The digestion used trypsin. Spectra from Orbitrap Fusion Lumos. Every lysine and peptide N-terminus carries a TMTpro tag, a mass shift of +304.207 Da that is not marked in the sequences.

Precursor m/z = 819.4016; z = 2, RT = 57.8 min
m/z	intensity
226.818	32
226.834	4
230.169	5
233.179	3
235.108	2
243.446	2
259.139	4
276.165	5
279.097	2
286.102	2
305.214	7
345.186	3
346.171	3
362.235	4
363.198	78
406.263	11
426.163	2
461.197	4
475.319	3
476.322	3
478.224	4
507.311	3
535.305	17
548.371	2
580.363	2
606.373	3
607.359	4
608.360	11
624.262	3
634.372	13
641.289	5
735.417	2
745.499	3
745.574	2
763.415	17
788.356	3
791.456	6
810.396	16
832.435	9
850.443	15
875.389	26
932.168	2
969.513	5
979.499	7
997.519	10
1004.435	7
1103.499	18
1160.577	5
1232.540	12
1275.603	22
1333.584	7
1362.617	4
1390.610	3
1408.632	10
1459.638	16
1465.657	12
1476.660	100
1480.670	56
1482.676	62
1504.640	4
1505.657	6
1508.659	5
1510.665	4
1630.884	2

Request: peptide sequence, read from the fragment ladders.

Precursor m/z 819.4016, charge 2+, neutral mass 1636.789 Da.

y series from the C-terminal end, starting value H2O + H+ (19.018):
y2 276.165: +257.147 = maybe R + T; order not shown
y3 363.198: +87.033 = S
y4 478.224: +115.026 = D
y5 641.289: +163.065 = Y
y6 788.356: +147.067 = F
y7 875.389: +87.033 = S
y8 1004.435: +129.046 = E
y9 1103.499: +99.064 = V
y10 1232.540: +129.041 = E
MH+ exceeds the last y ion by 405.26, corresponding to T with the terminal +304.21

b series, N-terminal residue first, counted from a proton (1.007):
b1 406.263: +405.256 = T with the terminal +304.21
b2 535.305: +129.042 = E
b3 634.372: +99.067 = V
b4 763.415: +129.043 = E
b5 850.443: +87.028 = S
b6 997.519: +147.076 = F
b7 1160.577: +163.058 = Y
b8 1275.603: +115.026 = D
From the last b ion to the whole peptide (MH+ - H2O): 344.18 = a stretch of undetermined residues

Combined: TEVESFYDS[257.147]. These steps give only the mass of each gap.

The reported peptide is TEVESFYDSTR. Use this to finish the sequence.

The gap of 257.147 is TR, calculated 257.149.
Peptide mass: 1636.791 Da (calculated).

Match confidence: firm, 99%
Identified fragments:
y2: 276.165
y3: 363.198
y4: 478.224
y5: 641.289
y6: 788.356
y7: 875.389
y8: 1004.435
y9: 1103.499
y10: 1232.540
b1: 406.263
b2: 535.305
b3: 634.372
b4: 763.415
b5: 850.443
b6: 997.519
b7: 1160.577
b8: 1275.603
y2-NH3: 259.139
y3-H2O: 345.186
y3-NH3: 346.171
y4-NH3: 461.197
y5-NH3: 624.262
b5-H2O: 832.435
b6-H2O: 979.499
a2: 507.311
a3: 606.373
a4: 735.417
precursor-H2O++: 810.396
internal SF: 235.108
internal YD: 279.097
internal FYD: 426.163
intact tag: 305.214